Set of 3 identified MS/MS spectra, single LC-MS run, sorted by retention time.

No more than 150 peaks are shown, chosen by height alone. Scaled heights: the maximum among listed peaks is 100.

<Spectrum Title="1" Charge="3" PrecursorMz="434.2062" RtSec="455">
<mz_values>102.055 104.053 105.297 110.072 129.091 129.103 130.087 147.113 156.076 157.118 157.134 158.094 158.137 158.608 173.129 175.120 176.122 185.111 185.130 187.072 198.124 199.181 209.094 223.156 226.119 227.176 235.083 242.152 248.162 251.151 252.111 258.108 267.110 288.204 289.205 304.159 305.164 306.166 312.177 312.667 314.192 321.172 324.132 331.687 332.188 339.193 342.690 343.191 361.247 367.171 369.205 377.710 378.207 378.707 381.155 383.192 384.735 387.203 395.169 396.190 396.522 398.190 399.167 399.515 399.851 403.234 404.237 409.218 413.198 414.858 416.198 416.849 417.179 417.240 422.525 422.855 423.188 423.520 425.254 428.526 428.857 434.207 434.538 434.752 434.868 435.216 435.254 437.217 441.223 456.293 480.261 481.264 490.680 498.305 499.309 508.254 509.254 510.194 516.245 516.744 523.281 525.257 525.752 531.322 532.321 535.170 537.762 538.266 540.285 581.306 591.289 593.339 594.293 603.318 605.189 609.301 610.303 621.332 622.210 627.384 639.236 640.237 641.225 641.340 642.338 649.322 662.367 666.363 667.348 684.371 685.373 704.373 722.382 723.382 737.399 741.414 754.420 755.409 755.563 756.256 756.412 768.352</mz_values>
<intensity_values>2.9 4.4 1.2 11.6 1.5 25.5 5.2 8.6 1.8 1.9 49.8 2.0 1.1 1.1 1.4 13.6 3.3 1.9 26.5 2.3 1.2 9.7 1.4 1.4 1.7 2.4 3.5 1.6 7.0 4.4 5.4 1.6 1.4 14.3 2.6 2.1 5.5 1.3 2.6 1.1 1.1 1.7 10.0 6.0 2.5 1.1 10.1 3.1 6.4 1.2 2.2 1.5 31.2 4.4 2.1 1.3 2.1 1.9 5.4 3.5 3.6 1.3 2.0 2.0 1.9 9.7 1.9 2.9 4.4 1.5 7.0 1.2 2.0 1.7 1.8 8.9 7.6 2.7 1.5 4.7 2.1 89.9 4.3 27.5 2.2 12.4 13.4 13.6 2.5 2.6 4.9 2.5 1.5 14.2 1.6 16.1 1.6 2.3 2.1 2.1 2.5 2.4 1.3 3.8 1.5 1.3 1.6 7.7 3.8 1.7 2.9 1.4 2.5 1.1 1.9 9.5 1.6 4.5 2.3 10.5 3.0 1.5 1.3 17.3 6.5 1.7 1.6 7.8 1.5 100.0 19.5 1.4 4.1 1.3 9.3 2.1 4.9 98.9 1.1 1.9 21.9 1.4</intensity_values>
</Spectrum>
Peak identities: 175.120 -> y1 +R, 288.204 -> y2 +L, 403.234 -> y3 +D, 531.322 -> y4 +K, 662.367 -> y5 +M, 331.687 -> y5^2, 525.257 -> y8^2 +EEE, 396.190 -> y9^3 +H, 252.111 -> b2 +NH, 381.155 -> b3 +E, 510.194 -> b4 +E, 639.236 -> b5 +E, 158.094 -> y1-NH3, 387.203 -> y6-H2O^2, 516.245 -> y8-H2O^2, 516.744 -> y8-NH3^2, 235.083 -> b2-NH3, 622.210 -> b5-NH3, 428.526 -> parent-NH3^3, 434.207 -> parent^3, 102.055 -> immonium E, 104.053 -> immonium M, 110.072 -> immonium H, 176.122 -> y1+i, 289.205 -> y2+i, 332.188 -> y5^2+i, 396.522 -> y9^3+i, 404.237 -> y3+i, 428.857 -> parent-NH3^3+i, 434.538 -> parent^3+i, 434.868 -> parent^3+2i, 532.321 -> y4+i, 640.237 -> b5+i
Candidate: NHEEEMKDLR 90%
Theoretical neutral mass: 1299.5877 Da; Error: +6.9 ppm; From protein: Keratin, type I cytoskeletal 10 (KRT10, P13645)

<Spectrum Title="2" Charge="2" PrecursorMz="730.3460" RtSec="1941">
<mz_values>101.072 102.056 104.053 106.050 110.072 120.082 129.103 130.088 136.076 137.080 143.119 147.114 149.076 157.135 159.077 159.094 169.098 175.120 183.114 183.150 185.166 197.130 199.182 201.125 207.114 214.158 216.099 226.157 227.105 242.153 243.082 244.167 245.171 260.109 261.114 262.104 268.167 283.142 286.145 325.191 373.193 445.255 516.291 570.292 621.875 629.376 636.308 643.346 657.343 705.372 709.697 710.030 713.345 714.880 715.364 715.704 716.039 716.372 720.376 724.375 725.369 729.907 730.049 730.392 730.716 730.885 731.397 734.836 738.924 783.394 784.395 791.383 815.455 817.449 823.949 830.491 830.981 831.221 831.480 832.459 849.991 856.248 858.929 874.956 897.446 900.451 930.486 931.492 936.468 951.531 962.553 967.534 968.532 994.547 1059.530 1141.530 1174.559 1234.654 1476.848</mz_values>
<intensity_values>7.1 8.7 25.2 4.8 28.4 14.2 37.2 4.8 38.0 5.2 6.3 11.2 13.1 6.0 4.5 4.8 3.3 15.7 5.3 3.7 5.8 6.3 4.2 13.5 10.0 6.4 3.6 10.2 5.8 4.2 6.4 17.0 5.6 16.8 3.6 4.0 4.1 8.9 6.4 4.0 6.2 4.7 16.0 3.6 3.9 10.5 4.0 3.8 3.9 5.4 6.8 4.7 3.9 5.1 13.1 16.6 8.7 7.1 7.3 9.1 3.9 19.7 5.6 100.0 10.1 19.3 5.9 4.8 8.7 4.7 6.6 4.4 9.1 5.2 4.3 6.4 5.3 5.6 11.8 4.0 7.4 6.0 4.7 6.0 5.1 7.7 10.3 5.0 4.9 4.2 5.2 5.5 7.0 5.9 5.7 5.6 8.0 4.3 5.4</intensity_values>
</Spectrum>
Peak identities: 175.120 -> y1 +R, 445.255 -> y4 +AAQ, 516.291 -> y5 +A, 629.376 -> y6 +L, 815.455 -> y7 +W, 930.486 -> y8 +D, 1059.530 -> y9 +E, 1174.559 -> y10 +D, 286.145 -> b3 +DGL, 101.072 -> immonium Q, 102.056 -> immonium E, 159.094 -> immonium W, 931.492 -> y8+i
Candidate: DGLDEDWLAAAQR 90%
Theoretical neutral mass: 1458.6739 Da; Error: +2.4 ppm; From protein: Nitrate reductase (DEACI_1356, A0A8S0VWC2)

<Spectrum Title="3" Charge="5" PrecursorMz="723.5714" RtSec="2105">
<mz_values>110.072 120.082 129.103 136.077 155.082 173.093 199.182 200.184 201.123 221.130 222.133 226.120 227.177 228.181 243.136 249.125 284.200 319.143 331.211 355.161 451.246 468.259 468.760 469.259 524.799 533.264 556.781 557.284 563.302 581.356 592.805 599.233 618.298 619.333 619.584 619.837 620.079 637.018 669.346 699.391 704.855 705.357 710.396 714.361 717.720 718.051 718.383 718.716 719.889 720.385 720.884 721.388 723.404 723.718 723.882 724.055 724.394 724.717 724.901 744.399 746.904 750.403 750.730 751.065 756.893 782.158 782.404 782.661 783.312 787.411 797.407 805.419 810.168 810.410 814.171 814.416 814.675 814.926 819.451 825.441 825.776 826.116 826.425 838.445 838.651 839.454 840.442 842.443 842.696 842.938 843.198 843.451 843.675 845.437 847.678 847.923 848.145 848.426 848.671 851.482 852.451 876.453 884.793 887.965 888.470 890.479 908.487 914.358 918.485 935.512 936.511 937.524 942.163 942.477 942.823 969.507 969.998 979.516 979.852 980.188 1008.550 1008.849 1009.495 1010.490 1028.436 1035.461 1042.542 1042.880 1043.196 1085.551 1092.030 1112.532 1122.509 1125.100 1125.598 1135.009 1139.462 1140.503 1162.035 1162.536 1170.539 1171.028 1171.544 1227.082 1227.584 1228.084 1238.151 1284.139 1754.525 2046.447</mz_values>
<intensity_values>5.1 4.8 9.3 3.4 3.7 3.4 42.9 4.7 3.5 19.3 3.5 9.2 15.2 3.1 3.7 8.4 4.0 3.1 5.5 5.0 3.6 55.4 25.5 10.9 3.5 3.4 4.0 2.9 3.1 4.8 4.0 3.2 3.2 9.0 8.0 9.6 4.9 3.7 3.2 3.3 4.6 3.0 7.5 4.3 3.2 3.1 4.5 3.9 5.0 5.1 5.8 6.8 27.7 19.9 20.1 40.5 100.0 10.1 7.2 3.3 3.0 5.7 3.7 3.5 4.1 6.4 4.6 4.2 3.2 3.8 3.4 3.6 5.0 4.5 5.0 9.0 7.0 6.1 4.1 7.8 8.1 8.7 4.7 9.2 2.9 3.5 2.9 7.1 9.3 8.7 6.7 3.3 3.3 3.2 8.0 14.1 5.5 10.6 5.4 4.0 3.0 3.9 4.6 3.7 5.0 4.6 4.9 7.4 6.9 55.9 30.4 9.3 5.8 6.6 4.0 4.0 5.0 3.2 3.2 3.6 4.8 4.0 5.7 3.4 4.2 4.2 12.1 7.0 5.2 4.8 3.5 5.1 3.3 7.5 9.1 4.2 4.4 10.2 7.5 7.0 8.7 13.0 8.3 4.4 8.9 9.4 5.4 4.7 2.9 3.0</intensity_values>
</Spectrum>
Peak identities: 331.211 -> y3 +GVR, 581.356 -> y5 +LH, 710.396 -> y6 +E, 838.445 -> y7 +Q, 935.512 -> y8 +P, 468.259 -> y8^2, 524.799 -> y9^2 +L, 819.451 -> y15^2, 887.965 -> y16^2 +H, 969.507 -> y17^2 +Y, 1125.100 -> y20^2 +PTL, 750.403 -> y20^3, 825.441 -> y23^3 +PGA, 227.177 -> b2 +LL, 284.200 -> b3 +G, 1009.495 -> b10, 451.246 -> y4-NH3, 918.485 -> y8-NH3, 1122.509 -> b11-H2O, 199.182 -> a2, 155.082 -> internal-GP, 201.123 -> internal-LS, 226.120 -> internal-PQ, 243.136 -> internal-EL, 319.143 -> internal-FGN, 355.161 -> internal-PQE, 110.072 -> immonium H, 120.082 -> immonium F, 136.077 -> immonium Y, 200.184 -> a2+i, 228.181 -> b2+i, 468.760 -> y8^2+i, 469.259 -> y8^2+2i, 825.776 -> y23^3+i, 826.116 -> y23^3+2i, 839.454 -> y7+i, 888.470 -> y16^2+i, 936.511 -> y8+i, 1010.490 -> b10+i, 1125.598 -> y20^2+i
Candidate: LLGMTDHGPSMPGAPTLYHFGNLSALPQELHGVR 90%
Theoretical neutral mass: 3612.7970 Da; Error: +6.5 ppm; From protein: DNA-directed DNA polymerase (DEACI_2527, A0A8S0XXL6)

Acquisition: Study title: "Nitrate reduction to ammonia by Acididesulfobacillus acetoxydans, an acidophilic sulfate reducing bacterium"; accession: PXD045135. Organism(s): Acididesulfobacillus acetoxydans. Conditions of this sample: strain: DSM 29876; material: cells; medium: anoxic basal medium with glycerol and yeast extract; time: mid-exponential phase; treatment: nitrate as electron acceptor (20 mM nitrate). Proteolysis was carried out with trypsin. Spectra were recorded on Orbitrap Exploris 480 using HCD fragmentation.